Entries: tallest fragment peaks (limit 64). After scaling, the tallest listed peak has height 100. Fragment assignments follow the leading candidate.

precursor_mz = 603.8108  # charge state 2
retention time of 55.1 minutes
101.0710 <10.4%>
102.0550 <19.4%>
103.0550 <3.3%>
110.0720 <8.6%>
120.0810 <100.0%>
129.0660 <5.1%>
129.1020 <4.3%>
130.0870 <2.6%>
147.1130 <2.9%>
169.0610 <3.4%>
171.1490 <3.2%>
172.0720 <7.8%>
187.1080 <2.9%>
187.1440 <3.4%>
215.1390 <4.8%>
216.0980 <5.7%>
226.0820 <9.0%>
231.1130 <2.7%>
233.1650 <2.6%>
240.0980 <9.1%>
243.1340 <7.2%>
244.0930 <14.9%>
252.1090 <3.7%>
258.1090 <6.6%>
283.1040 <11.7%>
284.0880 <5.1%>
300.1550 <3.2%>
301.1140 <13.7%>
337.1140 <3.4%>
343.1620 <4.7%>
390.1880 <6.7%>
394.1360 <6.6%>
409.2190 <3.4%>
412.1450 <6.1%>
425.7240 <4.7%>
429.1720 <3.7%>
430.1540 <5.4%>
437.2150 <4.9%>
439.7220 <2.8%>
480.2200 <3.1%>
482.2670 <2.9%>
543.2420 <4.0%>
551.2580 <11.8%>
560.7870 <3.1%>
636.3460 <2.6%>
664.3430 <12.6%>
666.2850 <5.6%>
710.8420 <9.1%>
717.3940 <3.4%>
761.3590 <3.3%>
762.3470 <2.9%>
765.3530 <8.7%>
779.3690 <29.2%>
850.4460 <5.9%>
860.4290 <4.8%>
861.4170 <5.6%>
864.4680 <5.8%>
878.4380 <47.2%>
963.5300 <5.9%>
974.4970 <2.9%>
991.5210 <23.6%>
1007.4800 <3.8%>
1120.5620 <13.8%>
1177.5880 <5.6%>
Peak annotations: E immonium = 102.0550; F immonium = 120.0810; y1-H2O = 129.1020; y1-NH3 = 130.0870; y1 = 147.1130; a2 = 216.0980; b2-H2O = 226.0820; b2 = 244.0930; b3 = 343.1620; y8^2 = 482.2670; y6 = 717.3940; y7 = 864.4680; y8 = 963.5300
Potential peptides: {"NEVFAAWIEK": "90%"}
Calculated mass: 1205.6081 Da
Mass error: -0.9 ppm
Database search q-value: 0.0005
From protein: Polyketide synthase Pks13 (pks13, I6X8D2)
Protein's organism: Mycobacterium tuberculosis
Residues whose order the peaks leave open: N1-E2, A5-E9

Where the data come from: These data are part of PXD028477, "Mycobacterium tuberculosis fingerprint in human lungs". The study covers Homo sapiens and Mycobacterium tuberculosis H37Rv. The sample: material: exhaled breath condensate; extract: total protein, trypsin digest. Enzymatic digestion was performed using trypsin. The peptides were measured on Q Exactive HF-X.